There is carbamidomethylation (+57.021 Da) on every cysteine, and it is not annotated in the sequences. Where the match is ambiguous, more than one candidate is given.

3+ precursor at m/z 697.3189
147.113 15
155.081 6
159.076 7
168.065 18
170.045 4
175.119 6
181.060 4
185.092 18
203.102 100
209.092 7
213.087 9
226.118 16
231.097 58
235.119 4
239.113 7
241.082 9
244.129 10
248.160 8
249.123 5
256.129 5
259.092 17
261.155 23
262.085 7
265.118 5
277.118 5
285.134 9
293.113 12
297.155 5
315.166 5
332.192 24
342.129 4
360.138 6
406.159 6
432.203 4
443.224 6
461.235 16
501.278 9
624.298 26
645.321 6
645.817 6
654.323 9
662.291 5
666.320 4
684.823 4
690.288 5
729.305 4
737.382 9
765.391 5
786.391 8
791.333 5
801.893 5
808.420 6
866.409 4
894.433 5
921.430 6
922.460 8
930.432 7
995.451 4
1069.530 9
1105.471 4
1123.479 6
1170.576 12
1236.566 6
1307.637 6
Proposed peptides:
* TEEEFFHTFNALYEANK, probability 99%
Elemental formula: C96H132N22O31
Monoisotopic mass: 2088.9429 Da
Error: -3.8 ppm
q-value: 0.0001
Protein's organism: Acetivibrio thermocellus
Precursor neutral mass: 2088.935 Da
Marked peaks: 147.11 y1; 203.10 a2; 213.09 b2-H2O; 231.10 b2; 239.11 internal-HT; 241.08 internal-EE-H2O; 244.13 y2-NH3; 249.12 internal-TF; 259.09 internal-EE; 261.16 y2; 265.12 internal-YE-CO; 277.12 internal-EF; 285.13 internal-FH; 293.11 internal-YE; 315.17 y3-NH3; 332.19 y3; 342.13 b3-H2O; 360.14 b3; 406.16 internal-EEF; 432.20 internal-FFH; 443.22 y4-H2O; 461.24 y4; 624.30 y5; 645.32 y11-H2O^2; 645.82 y11-H2O^2 M+1; 654.32 y11^2; 737.38 y6; 808.42 y7; 921.43 y15-H2O^2; 922.46 y8; 930.43 y15^2; 1069.53 y9; 1170.58 y10; 1307.64 y11

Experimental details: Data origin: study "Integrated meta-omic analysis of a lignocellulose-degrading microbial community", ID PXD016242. The peptides result from digestion with trypsin. The measurements used Q Exactive as the mass spectrometer and HCD for fragmentation.